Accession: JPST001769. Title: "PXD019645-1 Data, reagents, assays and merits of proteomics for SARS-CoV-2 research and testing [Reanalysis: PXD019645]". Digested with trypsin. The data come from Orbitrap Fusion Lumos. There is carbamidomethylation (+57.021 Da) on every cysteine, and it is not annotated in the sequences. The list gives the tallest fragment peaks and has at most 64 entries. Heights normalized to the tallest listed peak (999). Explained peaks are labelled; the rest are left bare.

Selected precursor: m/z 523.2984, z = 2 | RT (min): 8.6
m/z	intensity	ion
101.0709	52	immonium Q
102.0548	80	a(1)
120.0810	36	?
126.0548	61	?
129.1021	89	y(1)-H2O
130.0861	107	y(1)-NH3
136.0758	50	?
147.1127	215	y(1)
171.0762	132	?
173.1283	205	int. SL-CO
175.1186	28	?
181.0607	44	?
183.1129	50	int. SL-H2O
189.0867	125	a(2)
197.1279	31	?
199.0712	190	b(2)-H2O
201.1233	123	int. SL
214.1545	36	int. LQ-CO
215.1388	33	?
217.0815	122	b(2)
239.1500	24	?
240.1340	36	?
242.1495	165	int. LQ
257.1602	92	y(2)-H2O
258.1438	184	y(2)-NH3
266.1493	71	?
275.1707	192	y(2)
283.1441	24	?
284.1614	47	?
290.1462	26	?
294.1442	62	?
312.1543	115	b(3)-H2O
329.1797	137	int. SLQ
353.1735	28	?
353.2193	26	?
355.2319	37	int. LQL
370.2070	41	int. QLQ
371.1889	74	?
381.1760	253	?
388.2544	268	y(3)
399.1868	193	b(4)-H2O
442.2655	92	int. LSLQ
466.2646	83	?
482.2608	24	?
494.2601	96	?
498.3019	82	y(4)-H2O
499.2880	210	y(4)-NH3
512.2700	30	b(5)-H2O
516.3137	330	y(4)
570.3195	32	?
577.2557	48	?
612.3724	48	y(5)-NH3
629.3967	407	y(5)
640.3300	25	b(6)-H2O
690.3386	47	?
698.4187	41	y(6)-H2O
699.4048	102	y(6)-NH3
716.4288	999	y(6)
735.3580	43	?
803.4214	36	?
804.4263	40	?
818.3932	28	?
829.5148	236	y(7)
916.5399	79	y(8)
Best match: ESLSLQLQK (very strong)
Modified residues: none; Calculated mass: 1044.5815 Da; Error: +0.7 ppm; Intensity explained: 78%; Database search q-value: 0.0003